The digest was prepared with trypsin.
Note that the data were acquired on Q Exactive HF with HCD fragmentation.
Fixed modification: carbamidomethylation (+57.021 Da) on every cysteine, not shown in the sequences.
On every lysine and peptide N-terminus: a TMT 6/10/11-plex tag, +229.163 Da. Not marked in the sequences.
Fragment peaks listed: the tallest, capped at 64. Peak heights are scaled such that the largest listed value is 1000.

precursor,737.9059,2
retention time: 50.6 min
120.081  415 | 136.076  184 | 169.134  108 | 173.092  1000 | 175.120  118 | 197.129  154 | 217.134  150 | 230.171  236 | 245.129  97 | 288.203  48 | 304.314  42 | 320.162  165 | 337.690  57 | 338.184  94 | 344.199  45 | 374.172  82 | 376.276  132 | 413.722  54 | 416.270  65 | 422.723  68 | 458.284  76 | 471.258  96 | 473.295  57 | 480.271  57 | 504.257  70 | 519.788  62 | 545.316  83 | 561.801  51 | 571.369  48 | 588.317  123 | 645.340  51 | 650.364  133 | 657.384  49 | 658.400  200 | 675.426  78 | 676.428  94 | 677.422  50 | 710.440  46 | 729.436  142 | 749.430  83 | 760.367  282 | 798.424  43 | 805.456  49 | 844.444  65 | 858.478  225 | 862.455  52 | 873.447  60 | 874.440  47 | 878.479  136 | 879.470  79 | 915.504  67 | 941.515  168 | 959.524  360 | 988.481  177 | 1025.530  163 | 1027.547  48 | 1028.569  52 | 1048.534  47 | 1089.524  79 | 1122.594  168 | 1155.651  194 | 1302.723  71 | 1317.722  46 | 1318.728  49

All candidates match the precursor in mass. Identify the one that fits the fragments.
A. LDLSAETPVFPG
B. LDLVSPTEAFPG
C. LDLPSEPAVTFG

Final answer: A, LDLSAETPVFPG.

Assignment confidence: secure, 99%
What each peak is: imm. F at 120.081, y2 at 173.092, tag ion at 230.171, y3 at 320.162, internal PVF at 344.199, b2 at 458.284, b3 at 571.369, b4 at 658.400, b5 at 729.436, b6 at 858.478, b7-H2O at 941.515, b7 at 959.524, b9 at 1155.651, b10 at 1302.723